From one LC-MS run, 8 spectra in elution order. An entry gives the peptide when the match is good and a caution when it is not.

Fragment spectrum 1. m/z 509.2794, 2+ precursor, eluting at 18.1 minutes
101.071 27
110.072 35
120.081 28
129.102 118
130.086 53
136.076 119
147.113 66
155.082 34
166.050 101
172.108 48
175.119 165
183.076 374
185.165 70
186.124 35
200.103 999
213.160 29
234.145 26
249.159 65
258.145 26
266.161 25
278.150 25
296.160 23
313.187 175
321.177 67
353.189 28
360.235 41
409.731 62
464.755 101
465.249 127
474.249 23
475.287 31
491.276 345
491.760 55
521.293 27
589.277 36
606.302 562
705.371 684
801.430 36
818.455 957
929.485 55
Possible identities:
1. AQLVDMK[Carbamidomethyl]R	0.75
Marked peaks:
101.071 imm. Q
172.108 a2
175.119 y1
183.076 b2-NH3
185.165 internal LV-CO
200.103 b2
213.160 internal LV
296.160 b3-NH3
313.187 b3
353.189 y5++
360.235 y2
409.731 y6++
464.755 y7-H2O++
465.249 y7-NH3++
474.249 y3-NH3
491.276 y3
589.277 y4-NH3
606.302 y4
705.371 y5
801.430 y6-NH3
818.455 y6
929.485 y7-NH3

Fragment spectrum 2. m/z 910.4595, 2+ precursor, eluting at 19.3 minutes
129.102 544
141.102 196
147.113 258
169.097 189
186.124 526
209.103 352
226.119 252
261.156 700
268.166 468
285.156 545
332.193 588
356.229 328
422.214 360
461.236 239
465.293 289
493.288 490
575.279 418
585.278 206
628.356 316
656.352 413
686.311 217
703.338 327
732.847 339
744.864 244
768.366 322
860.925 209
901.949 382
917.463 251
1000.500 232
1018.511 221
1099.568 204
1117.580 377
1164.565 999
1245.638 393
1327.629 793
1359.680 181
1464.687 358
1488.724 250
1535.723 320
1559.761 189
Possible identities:
1. VK[Carbamidomethyl]AHYGGFTVQNEANK	0.75
Marked peaks:
129.102 y1-H2O
147.113 y1
209.103 internal AH
261.156 y2
268.166 b2-NH3
332.193 y3
356.229 b3
461.236 y4
465.293 a4
493.288 b4
575.279 y5
628.356 a5
656.352 b5
686.311 y6-NH3
703.338 y6
732.847 y13++
744.864 b13++
768.366 y14++
860.925 y15++
901.949 precursor-NH3++
917.463 b8
1000.500 b9-H2O
1018.511 b9
1099.568 b10-H2O
1117.580 b10
1164.565 y11
1245.638 b11
1327.629 y12
1359.680 b12
1464.687 y13
1488.724 b13
1535.723 y14
1559.761 b14

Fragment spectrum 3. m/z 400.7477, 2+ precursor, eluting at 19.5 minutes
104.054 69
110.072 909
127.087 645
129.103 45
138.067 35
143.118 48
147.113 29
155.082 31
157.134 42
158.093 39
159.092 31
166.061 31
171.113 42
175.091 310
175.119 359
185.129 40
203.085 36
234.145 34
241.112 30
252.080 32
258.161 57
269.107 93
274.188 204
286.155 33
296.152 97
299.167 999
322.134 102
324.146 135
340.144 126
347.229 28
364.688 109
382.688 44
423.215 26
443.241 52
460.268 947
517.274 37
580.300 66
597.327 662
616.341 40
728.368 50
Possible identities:
1. VATT[Dehydrated]VISK	0.20
2. VAT[Dehydrated]TVISK	0.20
The peaks do not settle the modification site.
Marked peaks under the best match:
129.103 y1-H2O
143.118 a2
147.113 y1
171.113 b2
234.145 y2
347.229 y3

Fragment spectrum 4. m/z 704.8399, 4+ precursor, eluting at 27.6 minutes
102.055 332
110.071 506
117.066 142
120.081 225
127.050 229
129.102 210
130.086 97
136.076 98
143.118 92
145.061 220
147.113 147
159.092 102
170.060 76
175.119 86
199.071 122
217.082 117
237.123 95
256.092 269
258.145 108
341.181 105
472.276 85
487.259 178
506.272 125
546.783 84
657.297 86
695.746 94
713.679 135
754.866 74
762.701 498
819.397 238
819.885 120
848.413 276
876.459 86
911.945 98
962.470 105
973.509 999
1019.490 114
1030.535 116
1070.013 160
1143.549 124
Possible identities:
1. GSESGIFTNTK[Carbamidomethyl]ESSSHHPGIAEFPSR	0.70
Marked peaks:
102.055 imm. E
110.071 imm. H
117.066 a2
120.081 imm. F
127.050 b2-H2O
145.061 b2
175.119 y1
199.071 internal SE-H2O
217.082 internal SE
256.092 b3-H2O
258.145 internal SGI
487.259 y9++
506.272 y4
546.783 y10-H2O++
713.679 y19+++
754.866 y14++
762.701 y20+++
848.413 y23+++
876.459 y8
911.945 y16++
962.470 y17++
973.509 y9
1019.490 y18++
1070.013 y19++
1143.549 y20++

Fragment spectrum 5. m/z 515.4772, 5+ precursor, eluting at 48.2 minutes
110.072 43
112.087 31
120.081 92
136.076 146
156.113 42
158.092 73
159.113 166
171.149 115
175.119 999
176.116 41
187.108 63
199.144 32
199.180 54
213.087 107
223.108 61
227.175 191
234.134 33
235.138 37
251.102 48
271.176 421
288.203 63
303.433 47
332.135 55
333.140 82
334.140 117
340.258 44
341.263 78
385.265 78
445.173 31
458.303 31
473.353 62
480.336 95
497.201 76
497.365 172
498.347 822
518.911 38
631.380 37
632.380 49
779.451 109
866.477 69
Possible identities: none found

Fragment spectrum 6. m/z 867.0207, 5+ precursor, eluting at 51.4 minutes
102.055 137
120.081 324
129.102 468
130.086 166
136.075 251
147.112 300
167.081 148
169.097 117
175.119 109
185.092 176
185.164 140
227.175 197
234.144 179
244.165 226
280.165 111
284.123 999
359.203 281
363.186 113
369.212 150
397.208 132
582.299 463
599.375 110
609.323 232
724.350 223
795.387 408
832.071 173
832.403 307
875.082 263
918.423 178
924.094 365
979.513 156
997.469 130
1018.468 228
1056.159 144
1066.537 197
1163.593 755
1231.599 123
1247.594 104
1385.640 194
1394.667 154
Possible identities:
1. LKECCEKPLLEKSHCIAEVENDEMPADLPSLAADFVESK	0.60
Marked peaks:
102.055 imm. E
120.081 imm. F
129.102 y1-H2O
130.086 y1-NH3
147.112 y1
234.144 y2
284.123 internal PAD
363.186 y3
369.212 internal PSLA
397.208 internal PADL
582.299 y11++
609.323 y5
724.350 y6
795.387 y7
979.513 y9
1066.537 y10
1163.593 y11
1247.594 b22-H2O++

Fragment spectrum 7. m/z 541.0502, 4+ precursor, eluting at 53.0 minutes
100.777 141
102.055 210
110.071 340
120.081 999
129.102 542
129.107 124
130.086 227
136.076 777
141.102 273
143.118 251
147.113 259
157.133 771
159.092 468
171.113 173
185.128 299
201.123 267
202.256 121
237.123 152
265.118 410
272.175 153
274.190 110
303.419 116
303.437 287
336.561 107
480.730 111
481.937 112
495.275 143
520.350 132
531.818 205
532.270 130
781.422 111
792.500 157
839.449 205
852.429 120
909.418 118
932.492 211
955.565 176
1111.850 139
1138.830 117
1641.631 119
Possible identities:
1. LALWGEHTGQLYSK[Carbamidomethyl]FLLK	0.40
Marked peaks:
102.055 imm. E
110.071 imm. H
120.081 imm. F
129.102 y1-H2O
130.086 y1-NH3
136.076 imm. Y
147.113 y1
157.133 a2
159.092 imm. W
185.128 b2
520.350 y4
792.500 y6
839.449 y14++
932.492 y15++
955.565 y7

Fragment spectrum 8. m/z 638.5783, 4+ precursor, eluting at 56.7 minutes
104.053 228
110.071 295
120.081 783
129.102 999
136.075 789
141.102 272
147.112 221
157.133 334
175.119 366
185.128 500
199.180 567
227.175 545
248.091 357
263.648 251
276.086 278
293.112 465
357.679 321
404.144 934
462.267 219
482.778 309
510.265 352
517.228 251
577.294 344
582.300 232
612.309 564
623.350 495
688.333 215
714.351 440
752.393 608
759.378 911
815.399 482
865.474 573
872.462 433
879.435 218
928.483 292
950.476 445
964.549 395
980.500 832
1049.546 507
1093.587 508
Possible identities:
1. KMLE[Carbamidomethyl]EIMKYEASILTHDSSIR	0.10
2. KMLEE[Carbamidomethyl]IMKYEASILTHDSSIR	0.10
3. K[Carbamidomethyl]MLEEIMKYEASILTHDSSIR	0.10
4. KMLEEIMK[Carbamidomethyl]YEASILTHDSSIR	0.05
The peaks do not settle the modification site.
Marked peaks under the best match:
104.053 imm. M
110.071 imm. H
136.075 imm. Y
175.119 y1
357.679 y6++
462.267 y4
577.294 y5
612.309 b9++
688.333 b5
714.351 y6
815.399 y7
928.483 y8

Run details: Organisms in this study: Homo sapiens and Mycobacterium tuberculosis H37Rv. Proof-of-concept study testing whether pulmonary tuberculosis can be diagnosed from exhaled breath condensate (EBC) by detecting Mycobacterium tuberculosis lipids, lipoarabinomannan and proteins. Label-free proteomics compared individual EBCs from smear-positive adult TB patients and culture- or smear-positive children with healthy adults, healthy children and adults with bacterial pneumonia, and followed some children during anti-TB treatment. Conditions of this sample: material: exhaled breath condensate; extract: total protein, trypsin digest. The digestion used trypsin. Note that the instrument was Q Exactive HF-X.